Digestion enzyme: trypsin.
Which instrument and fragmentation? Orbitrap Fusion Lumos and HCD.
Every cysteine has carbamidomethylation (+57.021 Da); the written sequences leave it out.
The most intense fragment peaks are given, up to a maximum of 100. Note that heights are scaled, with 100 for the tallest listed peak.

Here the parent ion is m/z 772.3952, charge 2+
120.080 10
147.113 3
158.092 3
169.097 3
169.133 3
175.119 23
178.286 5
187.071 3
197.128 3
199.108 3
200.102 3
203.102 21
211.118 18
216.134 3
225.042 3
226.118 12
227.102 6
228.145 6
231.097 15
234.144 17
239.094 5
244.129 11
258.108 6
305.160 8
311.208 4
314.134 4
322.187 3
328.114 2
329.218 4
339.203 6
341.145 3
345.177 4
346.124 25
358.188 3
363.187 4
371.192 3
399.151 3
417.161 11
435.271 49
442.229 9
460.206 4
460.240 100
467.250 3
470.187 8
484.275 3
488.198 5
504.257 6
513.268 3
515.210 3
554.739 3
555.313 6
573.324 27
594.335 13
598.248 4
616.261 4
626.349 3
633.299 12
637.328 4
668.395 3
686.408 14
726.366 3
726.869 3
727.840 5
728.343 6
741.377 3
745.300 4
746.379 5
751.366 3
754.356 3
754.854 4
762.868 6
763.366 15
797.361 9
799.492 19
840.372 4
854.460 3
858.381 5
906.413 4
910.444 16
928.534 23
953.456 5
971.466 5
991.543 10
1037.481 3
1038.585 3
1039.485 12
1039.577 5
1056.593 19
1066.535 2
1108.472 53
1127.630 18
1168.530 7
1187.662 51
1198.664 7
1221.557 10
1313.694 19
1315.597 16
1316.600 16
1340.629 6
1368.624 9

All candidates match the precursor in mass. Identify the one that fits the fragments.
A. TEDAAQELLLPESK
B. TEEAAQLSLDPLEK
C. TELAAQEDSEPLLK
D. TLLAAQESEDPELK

A = TEDAAQELLLPESK.

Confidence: 0.99
Peak annotations: 147.11: y1, 234.14: y2, 363.19: y3, 460.24: y4, 573.32: y5, 686.41: y6, 799.49: y7, 928.53: y8, 1056.59: y9, 1127.63: y10, 1198.66: y11, 1313.69: y12, 231.10: b2, 346.12: b3, 417.16: b4, 488.20: b5, 616.26: b6, 745.30: b7, 858.38: b8, 971.47: b9, 216.13: y2-H2O, 345.18: y3-H2O, 442.23: y4-H2O, 555.31: y5-H2O, 668.40: y6-H2O, 1038.59: y9-H2O, 328.11: b3-H2O, 399.15: b4-H2O, 470.19: b5-H2O, 598.25: b6-H2O, 840.37: b8-H2O, 953.46: b9-H2O, 1066.54: b10-H2O, 203.10: a2, 460.21: a5, 187.07: internal DA, 199.11: internal PE-CO, 200.10: internal AQ, 227.10: internal PE, 258.11: internal QE, 314.13: internal PES, 371.19: internal QEL, 484.28: internal QELL